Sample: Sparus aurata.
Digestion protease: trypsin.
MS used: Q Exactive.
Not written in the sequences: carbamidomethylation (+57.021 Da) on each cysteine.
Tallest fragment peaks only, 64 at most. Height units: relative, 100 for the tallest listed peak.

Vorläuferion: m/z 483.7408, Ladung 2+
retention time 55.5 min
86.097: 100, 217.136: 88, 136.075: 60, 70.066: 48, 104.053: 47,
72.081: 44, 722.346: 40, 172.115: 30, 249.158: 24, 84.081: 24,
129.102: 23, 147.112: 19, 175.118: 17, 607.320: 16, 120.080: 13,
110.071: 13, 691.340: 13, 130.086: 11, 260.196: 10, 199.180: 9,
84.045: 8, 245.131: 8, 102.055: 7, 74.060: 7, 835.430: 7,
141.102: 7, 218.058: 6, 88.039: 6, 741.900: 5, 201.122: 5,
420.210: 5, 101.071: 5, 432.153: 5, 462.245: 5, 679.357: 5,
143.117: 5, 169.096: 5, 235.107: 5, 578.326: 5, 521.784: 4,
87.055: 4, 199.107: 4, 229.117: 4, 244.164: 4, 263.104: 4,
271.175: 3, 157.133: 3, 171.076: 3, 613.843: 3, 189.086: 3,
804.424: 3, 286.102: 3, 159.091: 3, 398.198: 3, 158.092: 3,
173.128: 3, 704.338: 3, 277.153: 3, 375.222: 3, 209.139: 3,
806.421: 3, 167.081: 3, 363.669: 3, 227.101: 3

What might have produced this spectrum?
1) MIDSTMLR 99%

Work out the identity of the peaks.
175.118: y1 | 607.320: y5 | 722.346: y6 | 835.430: y7 | 245.131: b2 | 158.092: y1-NH3 | 271.175: y2-NH3 | 704.338: y6-H2O | 217.136: a2 | 74.060: imm(T) | 86.097: imm(L/I) | 88.039: imm(D) | 104.053: imm(M)